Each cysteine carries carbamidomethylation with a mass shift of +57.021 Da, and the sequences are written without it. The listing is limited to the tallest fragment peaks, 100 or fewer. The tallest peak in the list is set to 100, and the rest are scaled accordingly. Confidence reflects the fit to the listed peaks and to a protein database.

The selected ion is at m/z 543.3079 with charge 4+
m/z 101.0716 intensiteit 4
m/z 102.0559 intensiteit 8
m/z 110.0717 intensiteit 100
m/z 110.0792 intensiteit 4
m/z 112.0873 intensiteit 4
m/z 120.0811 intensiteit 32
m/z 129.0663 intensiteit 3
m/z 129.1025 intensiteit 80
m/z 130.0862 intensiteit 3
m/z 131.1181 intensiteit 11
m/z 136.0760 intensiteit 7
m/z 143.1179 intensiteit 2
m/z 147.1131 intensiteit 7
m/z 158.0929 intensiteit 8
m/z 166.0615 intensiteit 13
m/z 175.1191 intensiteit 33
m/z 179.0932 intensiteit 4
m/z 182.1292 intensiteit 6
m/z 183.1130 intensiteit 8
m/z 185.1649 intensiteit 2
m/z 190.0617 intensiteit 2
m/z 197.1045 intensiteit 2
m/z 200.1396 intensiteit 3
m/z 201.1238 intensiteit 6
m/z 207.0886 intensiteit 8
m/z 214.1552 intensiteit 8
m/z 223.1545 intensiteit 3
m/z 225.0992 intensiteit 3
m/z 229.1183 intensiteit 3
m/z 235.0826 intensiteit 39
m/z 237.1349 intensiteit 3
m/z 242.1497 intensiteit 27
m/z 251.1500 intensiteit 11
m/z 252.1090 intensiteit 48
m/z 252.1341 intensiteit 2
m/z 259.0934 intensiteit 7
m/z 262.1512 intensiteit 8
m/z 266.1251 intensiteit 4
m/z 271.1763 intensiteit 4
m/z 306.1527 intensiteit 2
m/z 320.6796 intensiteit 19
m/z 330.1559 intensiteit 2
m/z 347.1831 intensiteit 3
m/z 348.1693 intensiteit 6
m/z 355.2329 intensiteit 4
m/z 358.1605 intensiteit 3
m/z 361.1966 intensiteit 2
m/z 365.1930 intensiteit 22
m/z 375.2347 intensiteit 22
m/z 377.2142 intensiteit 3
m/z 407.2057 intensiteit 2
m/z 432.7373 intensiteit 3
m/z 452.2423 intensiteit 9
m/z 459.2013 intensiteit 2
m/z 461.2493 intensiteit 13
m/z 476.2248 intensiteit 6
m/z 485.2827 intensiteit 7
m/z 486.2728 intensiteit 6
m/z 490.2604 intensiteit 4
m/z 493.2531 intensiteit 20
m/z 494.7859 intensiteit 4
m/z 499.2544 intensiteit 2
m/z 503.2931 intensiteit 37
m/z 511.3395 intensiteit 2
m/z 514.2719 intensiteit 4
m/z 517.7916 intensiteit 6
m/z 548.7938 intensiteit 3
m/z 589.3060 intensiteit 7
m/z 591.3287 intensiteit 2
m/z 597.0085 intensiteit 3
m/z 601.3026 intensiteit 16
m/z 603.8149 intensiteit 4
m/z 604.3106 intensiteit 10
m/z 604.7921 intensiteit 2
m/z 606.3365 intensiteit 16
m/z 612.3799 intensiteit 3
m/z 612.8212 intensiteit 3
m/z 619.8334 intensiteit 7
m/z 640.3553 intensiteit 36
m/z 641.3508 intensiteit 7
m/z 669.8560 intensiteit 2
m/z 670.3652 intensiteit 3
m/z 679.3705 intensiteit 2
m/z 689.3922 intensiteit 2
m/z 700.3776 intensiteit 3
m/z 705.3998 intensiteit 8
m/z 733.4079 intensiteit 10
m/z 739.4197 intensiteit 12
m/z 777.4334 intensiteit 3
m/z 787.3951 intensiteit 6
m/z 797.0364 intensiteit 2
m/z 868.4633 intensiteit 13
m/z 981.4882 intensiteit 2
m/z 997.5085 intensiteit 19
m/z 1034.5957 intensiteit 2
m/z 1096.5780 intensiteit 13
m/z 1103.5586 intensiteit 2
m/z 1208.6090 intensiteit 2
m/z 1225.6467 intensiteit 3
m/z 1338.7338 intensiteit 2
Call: NHIQLVKLQVEEVHQLSR
Reliability: almost certain, 99%
Formula: C95H160N30O28 | Monoisotopic mass: 2169.2018 Da | Bond coverage: 15 of 17 | Source protein: Diablo IAP-binding mitochondrial protein (DIABLO, Q9NR28) | Taxon: Homo sapiens | Neutral mass: 2169.202 Da
Ions assigned:
- 175.1191: y1+
- 262.1512: y2+
- 375.2347: y3+
- 503.2931: y4+
- 640.3553: y5+
- 320.6796: y5++
- 739.4197: y6+
- 868.4633: y7+
- 997.5085: y8+
- 499.2544: y8++
- 1096.5780: y9+
- 548.7938: y9++
- 612.8212: y10++
- 733.4079: y12++
- 252.1090: b2+
- 365.1930: b3+
- 493.2531: b4+
- 606.3365: b5+
- 705.3998: b6+
- 158.0929: y1-NH3+
- 485.2827: y4-H2O+
- 486.2728: y4-NH3+
- 603.8149: y10-H2O++
- 604.3106: y10-NH3++
- 235.0826: b2-NH3+
- 347.1831: b3-H2O+
- 348.1693: b3-NH3+
- 476.2248: b4-NH3+
- 589.3060: b5-NH3+
- 183.1130: int LS-H2O
- 201.1238: int LS
- 214.1552: int IQ-CO
- 223.1545: int HI-CO
- 229.1183: int VE
- 237.1349: int VH
- 242.1497: int IQ
- 251.1500: int HI
- 259.0934: int EE
- 266.1251: int HQ
- 355.2329: int IQL
- 358.1605: int VEE
- 101.0716: imm Q
- 102.0559: imm E
- 110.0717: imm H
- 112.0873: imm R-NH3

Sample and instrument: The sample is from Homo sapiens. The sample: material: peripheral blood mononuclear cells; treatment: inflammatory stimulation; extract: cytoplasmic protein fraction; method: Q Exactive, shotgun LC-MS/MS. The protease used was trypsin. MS2 fragmentation method: HCD.